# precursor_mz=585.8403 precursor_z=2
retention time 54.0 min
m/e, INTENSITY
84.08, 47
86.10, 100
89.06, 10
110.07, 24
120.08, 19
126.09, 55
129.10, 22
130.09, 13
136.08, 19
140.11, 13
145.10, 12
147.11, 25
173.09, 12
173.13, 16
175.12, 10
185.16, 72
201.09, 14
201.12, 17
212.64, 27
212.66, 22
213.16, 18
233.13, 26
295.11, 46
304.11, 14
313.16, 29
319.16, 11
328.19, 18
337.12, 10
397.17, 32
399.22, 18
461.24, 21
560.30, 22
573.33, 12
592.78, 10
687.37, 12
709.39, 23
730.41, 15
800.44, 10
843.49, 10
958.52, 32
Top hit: VIDIK[Acetyl]VAAGDK (confidence 99%)
PTMs: acetylation on K5; Share of listed intensity explained: 53%; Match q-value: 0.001; Neutral mass: 1169.666 Da; Residues whose order the peaks leave open: V1-I2, G9-D10
Annotation: 147.11 is y1, 319.16 is y3, 461.24 is y5, 560.30 is y6, 730.41 is y7, 843.49 is y8, 958.52 is y9, 213.16 is b2, 328.19 is b3, 129.10 is y1-18, 130.09 is y1-17, 185.16 is a2, 399.22 is int(DIK[Acetyl]), 84.08 is K-17 immonium, 86.10 is L/I immonium, 126.09 is K(ac)-17 immonium

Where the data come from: Species: Mus musculus. Conditions of this sample: strain: 3T3-L1; material: differentiating adipocyte cells; extract: acetyl-lysine peptide immunoaffinity enrichment. Digest: trypsin. The mass spectrometer used for acquisition was Q Exactive HF.